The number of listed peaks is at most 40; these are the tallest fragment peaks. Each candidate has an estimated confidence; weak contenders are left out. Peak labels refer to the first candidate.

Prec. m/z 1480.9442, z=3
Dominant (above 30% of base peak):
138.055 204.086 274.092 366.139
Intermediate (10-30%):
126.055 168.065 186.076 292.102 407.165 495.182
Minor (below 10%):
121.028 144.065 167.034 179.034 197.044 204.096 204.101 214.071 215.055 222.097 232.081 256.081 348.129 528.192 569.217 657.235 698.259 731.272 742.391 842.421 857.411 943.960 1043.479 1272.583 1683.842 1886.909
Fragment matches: 742.391 = y5, 857.411 = y6, 1043.479 = y8, 1272.583 = y10, 138.055 = HexNAc fragment oxonium, 144.065 = HexNAc fragment oxonium, 168.065 = HexNAc-2H2O oxonium, 186.076 = HexNAc-H2O oxonium, 204.086 = HexNAc oxonium, 274.092 = NeuAc-H2O oxonium, 292.102 = NeuAc oxonium, 366.139 = HexHexNAc oxonium, 528.192 = Hex2HexNAc oxonium, 657.235 = HexHexNAcNeuAc oxonium, 842.421 = Y0^2, 943.960 = Y1^2, 1683.842 = Y0, 1886.909 = Y1
Match: LANLTQGEDQYYLR, glycosylated (about 2757 Da of glycan, composition uncertain) (good)
Precursor neutral mass: 4439.811 Da

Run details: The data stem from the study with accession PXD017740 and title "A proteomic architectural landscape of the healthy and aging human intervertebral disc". Source organism: Homo sapiens. Experimental condition: material: intervertebral disc; extract: 4M guanidine hydrochloride extract, tryptic peptides; fraction: high pH reversed-phase fraction 2. Protease: trypsin. MS2 spectra: HCD, acquired on Orbitrap Fusion Lumos.